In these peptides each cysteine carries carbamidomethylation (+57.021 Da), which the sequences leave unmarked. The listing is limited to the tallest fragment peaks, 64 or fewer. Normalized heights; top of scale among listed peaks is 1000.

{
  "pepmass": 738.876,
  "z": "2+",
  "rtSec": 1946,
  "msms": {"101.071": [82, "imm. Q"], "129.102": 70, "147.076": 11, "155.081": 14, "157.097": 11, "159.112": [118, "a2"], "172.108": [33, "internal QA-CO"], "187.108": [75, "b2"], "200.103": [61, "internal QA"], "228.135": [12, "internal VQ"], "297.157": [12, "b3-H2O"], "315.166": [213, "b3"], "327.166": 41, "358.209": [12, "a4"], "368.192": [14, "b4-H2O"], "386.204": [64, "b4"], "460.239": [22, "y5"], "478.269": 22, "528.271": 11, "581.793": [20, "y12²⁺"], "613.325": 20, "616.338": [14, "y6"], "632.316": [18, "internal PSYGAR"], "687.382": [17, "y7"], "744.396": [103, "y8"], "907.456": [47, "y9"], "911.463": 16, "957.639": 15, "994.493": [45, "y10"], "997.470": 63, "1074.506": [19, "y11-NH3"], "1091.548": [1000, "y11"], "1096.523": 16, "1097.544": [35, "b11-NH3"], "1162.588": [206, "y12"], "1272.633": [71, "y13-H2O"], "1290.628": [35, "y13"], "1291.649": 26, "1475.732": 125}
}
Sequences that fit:
- SVQAPSYGARPVSSA, very high
Molecular formula: C63H101N19O22
Theoretical neutral mass: 1475.7369 Da
Matched intensity: 84%
Bonds covered: 9 of 14
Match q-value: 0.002
Protein match: Keratin, type I cytoskeletal 18 (KRT18, P05783)
Residues: 18-32
Taxon: Homo sapiens
Order not shown by the fragments: S1-V2, P11-A15

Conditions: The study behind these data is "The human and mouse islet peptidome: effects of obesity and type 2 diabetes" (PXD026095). Species in the dataset: Homo sapiens and Mus musculus. No protease step here; the peptides were measured undigested. The instrument in this experiment was Q Exactive.